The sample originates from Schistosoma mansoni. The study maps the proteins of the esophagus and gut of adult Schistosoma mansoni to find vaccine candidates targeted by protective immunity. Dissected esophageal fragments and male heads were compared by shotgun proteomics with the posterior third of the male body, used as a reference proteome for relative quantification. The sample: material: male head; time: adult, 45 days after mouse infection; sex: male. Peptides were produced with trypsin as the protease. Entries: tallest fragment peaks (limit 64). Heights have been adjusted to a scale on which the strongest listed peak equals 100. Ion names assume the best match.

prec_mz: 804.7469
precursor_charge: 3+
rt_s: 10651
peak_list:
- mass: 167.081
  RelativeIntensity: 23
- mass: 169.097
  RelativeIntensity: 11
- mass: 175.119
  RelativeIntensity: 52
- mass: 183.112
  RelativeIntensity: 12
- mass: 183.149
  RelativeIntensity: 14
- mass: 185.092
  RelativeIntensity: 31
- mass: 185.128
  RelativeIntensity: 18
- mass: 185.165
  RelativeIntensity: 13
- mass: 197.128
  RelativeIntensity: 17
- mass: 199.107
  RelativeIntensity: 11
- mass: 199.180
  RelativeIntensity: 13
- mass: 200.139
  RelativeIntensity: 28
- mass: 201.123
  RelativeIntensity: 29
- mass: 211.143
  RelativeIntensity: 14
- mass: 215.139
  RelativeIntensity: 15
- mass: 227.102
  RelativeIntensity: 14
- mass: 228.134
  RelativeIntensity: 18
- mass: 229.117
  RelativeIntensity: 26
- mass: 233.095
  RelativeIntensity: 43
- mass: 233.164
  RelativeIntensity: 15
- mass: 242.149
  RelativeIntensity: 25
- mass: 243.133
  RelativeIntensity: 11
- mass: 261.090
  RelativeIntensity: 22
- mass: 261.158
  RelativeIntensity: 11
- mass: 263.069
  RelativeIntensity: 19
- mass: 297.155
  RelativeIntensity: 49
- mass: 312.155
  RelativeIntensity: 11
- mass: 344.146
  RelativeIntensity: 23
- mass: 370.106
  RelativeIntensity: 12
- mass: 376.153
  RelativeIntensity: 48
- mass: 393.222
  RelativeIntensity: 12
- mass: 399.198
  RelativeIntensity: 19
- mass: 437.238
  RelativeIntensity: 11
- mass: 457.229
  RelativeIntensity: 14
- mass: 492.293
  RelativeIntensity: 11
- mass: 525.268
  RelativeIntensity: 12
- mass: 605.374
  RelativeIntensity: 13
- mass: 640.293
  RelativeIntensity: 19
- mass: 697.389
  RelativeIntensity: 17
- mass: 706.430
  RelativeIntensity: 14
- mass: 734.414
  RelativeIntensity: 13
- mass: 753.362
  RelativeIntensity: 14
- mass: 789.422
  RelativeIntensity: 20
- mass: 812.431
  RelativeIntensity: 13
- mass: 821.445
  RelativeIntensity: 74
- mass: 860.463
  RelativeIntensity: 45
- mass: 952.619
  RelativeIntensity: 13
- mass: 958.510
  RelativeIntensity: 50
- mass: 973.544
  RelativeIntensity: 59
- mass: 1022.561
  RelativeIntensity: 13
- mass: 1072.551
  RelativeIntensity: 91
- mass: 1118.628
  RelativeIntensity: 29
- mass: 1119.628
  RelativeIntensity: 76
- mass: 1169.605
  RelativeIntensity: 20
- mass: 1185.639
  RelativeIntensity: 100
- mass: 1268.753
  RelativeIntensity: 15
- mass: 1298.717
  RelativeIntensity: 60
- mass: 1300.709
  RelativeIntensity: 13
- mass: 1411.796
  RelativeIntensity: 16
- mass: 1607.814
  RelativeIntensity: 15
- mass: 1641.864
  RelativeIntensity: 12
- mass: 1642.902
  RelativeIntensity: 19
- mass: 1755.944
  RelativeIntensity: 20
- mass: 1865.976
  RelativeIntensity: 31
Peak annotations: 175.12 -> y1 +R; 393.22 -> y3 +FA; 492.29 -> y4 +V; 605.37 -> y5 +I; 734.41 -> y6 +E; 821.45 -> y7 +S; 958.51 -> y8 +H; 1072.55 -> y9 +N; 1185.64 -> y10 +L; 1298.72 -> y11 +L; 1411.80 -> y12 +I; 1641.86 -> y14 +DD; 261.09 -> b2 +EM; 697.39 -> y12-H2O^2; 812.43 -> y14-H2O^2; 1865.98 -> y16-NH3; 753.36 -> b7-H2O; 233.10 -> a2; 297.16 -> int(PAQ); 344.15 -> int(IDD); 457.23 -> int(IDDI); 525.27 -> int(PAQID); 640.29 -> int(PAQIDD)
Interpretation: EMTPAQIDDILLNHSEIVFAR 99%
PTMs: none; Chemical formula: C106H170N28O34S; Mass error: +1.4 ppm; Explained intensity: 47%; Measured neutral mass: 2411.219 Da; Order not shown by the fragments: E1-M2, T3-I7, F19-A20